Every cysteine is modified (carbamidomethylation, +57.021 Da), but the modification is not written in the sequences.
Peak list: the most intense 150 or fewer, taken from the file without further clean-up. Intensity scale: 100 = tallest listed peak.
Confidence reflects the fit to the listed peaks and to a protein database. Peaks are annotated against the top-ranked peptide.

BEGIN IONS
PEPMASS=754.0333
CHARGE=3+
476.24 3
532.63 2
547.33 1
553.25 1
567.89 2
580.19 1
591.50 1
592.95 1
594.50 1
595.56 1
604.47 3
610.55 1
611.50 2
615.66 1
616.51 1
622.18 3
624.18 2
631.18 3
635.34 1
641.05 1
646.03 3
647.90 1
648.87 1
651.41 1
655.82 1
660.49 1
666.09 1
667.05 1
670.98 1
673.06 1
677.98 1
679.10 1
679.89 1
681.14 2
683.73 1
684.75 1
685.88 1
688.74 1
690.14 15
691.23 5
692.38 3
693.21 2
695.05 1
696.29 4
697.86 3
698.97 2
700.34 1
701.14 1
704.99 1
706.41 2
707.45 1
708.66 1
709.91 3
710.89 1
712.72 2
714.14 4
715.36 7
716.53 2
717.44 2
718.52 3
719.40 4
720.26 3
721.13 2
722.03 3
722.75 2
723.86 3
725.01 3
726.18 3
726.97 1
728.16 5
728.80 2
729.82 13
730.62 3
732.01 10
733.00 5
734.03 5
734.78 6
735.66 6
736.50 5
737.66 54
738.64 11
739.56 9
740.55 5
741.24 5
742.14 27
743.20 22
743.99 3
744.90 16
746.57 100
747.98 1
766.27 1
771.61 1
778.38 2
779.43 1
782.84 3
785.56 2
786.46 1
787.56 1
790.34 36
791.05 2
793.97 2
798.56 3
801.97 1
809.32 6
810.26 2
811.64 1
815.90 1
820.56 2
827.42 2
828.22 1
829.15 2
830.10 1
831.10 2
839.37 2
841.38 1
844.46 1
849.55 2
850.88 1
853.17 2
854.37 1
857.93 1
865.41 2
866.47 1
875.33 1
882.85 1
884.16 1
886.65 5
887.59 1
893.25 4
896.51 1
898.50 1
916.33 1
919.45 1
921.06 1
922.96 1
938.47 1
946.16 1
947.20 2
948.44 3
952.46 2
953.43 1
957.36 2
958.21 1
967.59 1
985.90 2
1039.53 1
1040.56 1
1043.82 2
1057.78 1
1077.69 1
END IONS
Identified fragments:
mz,ion
746.57,b8-NH3
742.14,b17 2+
690.14,b16-NH3 2+
476.24,y6
778.38,y10
865.41,y11
952.46,y12
953.43,y12 isotope
866.47,y11 isotope
779.43,y10 isotope
Top hit: ALANKPAPDAGAGSSSSSSGAGAGGSK
Conf.: 0.98
Runners-up: none found
Mods: none | Precursor error: +2.4 ppm | Explained intensity: 26% | Bond coverage: 4 of 26 | Source protein: Signal recognition particle 19 kDa protein (CHLRE_02g095070v5, A0A2K3E1M9) | Residues: 112-138 | Taxon: Chlamydomonas reinhardtii | Observed mass: 2259.078 Da

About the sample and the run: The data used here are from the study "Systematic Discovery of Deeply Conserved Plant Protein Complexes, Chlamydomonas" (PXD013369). The material is from Chlamydomonas reinhardtii. Recorded for this sample: run type: fraction series; strain: UTEX 2337 (cell wall-less); material: whole cells; extract: nuclear extract (CelLytic PN kit); method: size exclusion fractionation (BioSep-SEC-s4000), Orbitrap Fusion; fraction: 27. Proteolysis: trypsin. Fragment m/z values are accurate only to about 0.5.